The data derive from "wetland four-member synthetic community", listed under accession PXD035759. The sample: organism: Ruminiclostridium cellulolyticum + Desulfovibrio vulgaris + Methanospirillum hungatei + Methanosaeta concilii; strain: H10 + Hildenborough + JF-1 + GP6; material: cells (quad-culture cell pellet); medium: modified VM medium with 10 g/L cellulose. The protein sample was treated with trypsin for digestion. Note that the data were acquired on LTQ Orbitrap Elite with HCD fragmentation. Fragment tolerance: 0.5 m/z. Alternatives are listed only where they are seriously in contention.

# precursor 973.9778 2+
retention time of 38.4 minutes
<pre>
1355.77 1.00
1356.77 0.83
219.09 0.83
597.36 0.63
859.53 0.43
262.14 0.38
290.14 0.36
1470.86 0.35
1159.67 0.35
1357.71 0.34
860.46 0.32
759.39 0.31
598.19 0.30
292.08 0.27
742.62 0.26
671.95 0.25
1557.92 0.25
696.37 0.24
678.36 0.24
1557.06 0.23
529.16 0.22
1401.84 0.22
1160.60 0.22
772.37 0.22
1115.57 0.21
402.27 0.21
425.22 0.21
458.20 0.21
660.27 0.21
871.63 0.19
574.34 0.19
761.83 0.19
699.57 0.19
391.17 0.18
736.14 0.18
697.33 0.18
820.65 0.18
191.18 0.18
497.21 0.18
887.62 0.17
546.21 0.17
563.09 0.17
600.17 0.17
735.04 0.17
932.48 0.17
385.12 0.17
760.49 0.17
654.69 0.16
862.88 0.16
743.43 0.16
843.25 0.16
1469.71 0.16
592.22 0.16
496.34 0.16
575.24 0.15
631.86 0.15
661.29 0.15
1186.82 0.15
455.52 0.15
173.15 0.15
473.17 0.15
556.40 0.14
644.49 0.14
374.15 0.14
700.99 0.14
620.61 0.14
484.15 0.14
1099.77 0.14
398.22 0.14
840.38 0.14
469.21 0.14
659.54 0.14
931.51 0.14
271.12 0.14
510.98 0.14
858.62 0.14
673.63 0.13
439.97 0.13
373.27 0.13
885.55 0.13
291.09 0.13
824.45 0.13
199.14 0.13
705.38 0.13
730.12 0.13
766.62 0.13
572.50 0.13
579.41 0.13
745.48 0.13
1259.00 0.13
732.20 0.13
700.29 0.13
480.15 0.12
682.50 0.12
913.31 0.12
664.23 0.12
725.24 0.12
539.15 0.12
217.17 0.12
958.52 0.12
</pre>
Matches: {"FAATSNPVSNVYVTAYKD": "firm, 99%"}
Calculated monoisotopic mass: 1945.9422 Da
Mass error: -0.6 ppm
Explained intensity: 34%
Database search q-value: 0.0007
Source protein: cellulase (Ccel_0649, B8I7A6)
Taxon: Ruminiclostridium cellulolyticum
Peptide ends: one end was not made by the enzyme
Order taken from the database: F1-A2, P7-V8, S9-N10, Y16-D18
Peak labels: 191.18 -> a(2), 219.09 -> b(2), 262.14 -> y(2) or a(3), 290.14 -> b(3), 373.27 -> b(4)-18, 391.17 -> b(4), 425.22 -> y(3), 496.34 -> y(4), 574.34 -> b(6)-18, 592.22 -> b(6), 597.36 -> y(5), 598.19 -> y(5) M+1, 696.37 -> y(6), 859.53 -> y(7), 958.52 -> y(8), 1159.67 -> y(10), 1160.60 -> y(10) M+1, 1355.77 -> y(12), 1356.77 -> y(12) M+1, 1469.71 -> y(13)